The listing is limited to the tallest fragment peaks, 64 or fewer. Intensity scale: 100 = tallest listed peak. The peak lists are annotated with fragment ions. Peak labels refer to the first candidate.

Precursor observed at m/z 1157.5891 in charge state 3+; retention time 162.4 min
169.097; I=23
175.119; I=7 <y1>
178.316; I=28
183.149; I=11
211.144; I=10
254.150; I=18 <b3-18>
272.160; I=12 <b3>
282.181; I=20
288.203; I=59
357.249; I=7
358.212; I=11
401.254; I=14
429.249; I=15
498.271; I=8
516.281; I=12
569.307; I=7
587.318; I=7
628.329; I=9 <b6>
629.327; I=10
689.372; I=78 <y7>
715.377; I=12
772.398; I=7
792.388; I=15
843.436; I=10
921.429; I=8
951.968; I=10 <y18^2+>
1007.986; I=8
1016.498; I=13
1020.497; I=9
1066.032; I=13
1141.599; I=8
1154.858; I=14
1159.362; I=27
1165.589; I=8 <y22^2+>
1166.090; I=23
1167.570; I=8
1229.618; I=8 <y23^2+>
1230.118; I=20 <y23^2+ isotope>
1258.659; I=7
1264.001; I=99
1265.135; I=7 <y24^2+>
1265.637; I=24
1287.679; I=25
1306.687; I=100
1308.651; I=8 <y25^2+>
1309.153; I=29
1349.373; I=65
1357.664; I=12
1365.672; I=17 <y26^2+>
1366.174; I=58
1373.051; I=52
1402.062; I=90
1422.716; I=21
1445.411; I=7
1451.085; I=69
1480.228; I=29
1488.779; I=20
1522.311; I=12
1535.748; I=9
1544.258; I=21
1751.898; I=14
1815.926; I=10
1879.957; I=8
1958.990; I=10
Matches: {"LSALQDINSAQSLVQGADEILREQSDPGAFAAR": 0.90}
Modified residues: none; Monoisotopic mass: 3469.7437 Da; Error: +0.5 ppm; Share of listed intensity explained: 14%; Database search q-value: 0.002; Precursor neutral mass: 3469.745 Da; Residues the ladder does not order: L1-A3, L4-D6, S12-Q15, G16-D26, P27-A32

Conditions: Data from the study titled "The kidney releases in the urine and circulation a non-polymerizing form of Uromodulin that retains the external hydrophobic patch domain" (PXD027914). Conditions of this sample: organism: Homo sapiens; method: Orbitrap Fusion Lumos, trypsin digest, EThcD. Proteolytic enzyme: trypsin. Fragmentation | HCD.